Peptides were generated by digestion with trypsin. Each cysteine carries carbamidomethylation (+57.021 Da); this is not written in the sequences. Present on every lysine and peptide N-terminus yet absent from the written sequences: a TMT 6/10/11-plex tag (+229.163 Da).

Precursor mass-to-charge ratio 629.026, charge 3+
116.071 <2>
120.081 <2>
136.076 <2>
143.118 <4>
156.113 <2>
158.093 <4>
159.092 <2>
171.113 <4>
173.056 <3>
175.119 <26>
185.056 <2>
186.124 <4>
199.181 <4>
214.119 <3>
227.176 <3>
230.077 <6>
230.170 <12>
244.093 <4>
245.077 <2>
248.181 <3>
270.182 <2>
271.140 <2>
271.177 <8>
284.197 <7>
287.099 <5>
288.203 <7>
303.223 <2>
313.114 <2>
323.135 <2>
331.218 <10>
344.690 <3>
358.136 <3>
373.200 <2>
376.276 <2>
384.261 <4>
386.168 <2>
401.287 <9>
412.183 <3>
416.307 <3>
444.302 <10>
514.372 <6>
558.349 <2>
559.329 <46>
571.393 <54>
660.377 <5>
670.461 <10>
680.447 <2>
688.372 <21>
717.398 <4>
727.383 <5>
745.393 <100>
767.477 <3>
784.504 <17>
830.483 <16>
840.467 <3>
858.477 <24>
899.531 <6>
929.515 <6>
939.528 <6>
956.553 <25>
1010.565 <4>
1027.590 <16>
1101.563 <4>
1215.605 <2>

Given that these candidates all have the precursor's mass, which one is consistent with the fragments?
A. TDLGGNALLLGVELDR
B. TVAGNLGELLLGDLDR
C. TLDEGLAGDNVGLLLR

C
Count of matched b and y ions: 5 for A, 5 for B and 19 for C.

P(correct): 99%
Peak identities: {"GL-CO internal": 143.118, "y1-NH3": 158.093, "GL internal": 171.113, "GD internal": 173.056, "y1": 175.119, "NV-CO internal": 186.124, "LL-CO internal": 199.181, "NV internal": 214.119, "LL internal": 227.176, "DN internal": 230.077, "cleaved tag": 230.170, "AGD internal": 244.093, "DE internal": 245.077, "VGL internal": 270.182, "NVG internal": 271.140, "y2-NH3": 271.177, "GLL internal": 284.197, "GDN internal": 287.099, "y2": 288.203, "a1": 303.223, "b1": 331.218, "AGDN internal": 358.136, "y3-NH3": 384.261, "GDNV internal": 386.168, "y3": 401.287, "a2": 416.307, "b2": 444.302, "y4": 514.372, "b3": 559.329, "y5": 571.393, "a4": 660.377, "y6": 670.461, "b4": 688.372, "a5": 717.398, "b5-H2O": 727.383, "b5": 745.393, "y7-NH3": 767.477, "y7": 784.504, "a6": 830.483, "b6-H2O": 840.467, "b6": 858.477, "y8": 899.531, "b7": 929.515, "y9-NH3": 939.528, "y9": 956.553, "y10-NH3": 1010.565, "y10": 1027.590, "b9": 1101.563, "b10": 1215.605}